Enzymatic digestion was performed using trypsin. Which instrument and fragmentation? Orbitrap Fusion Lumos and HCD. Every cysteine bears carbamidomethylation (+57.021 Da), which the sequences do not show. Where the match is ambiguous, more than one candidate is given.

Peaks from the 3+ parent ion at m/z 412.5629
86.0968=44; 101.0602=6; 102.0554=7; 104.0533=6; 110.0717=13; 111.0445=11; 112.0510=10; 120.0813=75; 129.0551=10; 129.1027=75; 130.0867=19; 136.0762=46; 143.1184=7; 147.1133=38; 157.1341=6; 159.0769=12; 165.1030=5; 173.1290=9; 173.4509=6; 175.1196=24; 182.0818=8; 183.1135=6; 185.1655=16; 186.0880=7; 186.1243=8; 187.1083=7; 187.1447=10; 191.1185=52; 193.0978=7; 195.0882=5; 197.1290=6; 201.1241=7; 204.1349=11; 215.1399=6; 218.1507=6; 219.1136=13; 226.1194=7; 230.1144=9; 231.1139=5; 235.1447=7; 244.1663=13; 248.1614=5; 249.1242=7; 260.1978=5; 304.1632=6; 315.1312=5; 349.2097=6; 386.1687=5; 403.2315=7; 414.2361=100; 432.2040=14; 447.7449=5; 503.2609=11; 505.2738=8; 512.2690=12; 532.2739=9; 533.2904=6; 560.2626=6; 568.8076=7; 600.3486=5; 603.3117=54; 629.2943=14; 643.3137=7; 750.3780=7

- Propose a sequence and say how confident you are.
  #1 VIEFNKDSKR [very high]

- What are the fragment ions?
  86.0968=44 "immonium L/I"; 101.0602=6 "none"; 102.0554=7 "immonium E"; 104.0533=6 "none"; 110.0717=13 "none"; 111.0445=11 "none"; 112.0510=10 "none"; 120.0813=75 "immonium F"; 129.0551=10 "none"; 129.1027=75 "none"; 130.0867=19 "none"; 136.0762=46 "none"; 143.1184=7 "none"; 147.1133=38 "none"; 157.1341=6 "none"; 159.0769=12 "none"; 165.1030=5 "none"; 173.1290=9 "none"; 173.4509=6 "none"; 175.1196=24 "y(1)"; 182.0818=8 "none"; 183.1135=6 "none"; 185.1655=16 "a(2)"; 186.0880=7 "none"; 186.1243=8 "none"; 187.1083=7 "none"; 187.1447=10 "none"; 191.1185=52 "none"; 193.0978=7 "none"; 195.0882=5 "none"; 197.1290=6 "none"; 201.1241=7 "none"; 204.1349=11 "none"; 215.1399=6 "none"; 218.1507=6 "none"; 219.1136=13 "none"; 226.1194=7 "none"; 230.1144=9 "none"; 231.1139=5 "none"; 235.1447=7 "none"; 244.1663=13 "none"; 248.1614=5 "none"; 249.1242=7 "none"; 260.1978=5 "none"; 304.1632=6 "none"; 315.1312=5 "none"; 349.2097=6 "none"; 386.1687=5 "none"; 403.2315=7 "none"; 414.2361=100 "none"; 432.2040=14 "none"; 447.7449=5 "y(7)++"; 503.2609=11 "y(8)-H2O++"; 505.2738=8 "y(4)"; 512.2690=12 "y(8)++"; 532.2739=9 "none"; 533.2904=6 "none"; 560.2626=6 "none"; 568.8076=7 "y(9)++"; 600.3486=5 "none"; 603.3117=54 "b(5)"; 629.2943=14 "none"; 643.3137=7 "none"; 750.3780=7 "none"

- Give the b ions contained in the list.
  b5.

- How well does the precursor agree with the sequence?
  The theoretical m/z is 412.5629, which gives an error of -0.1 ppm.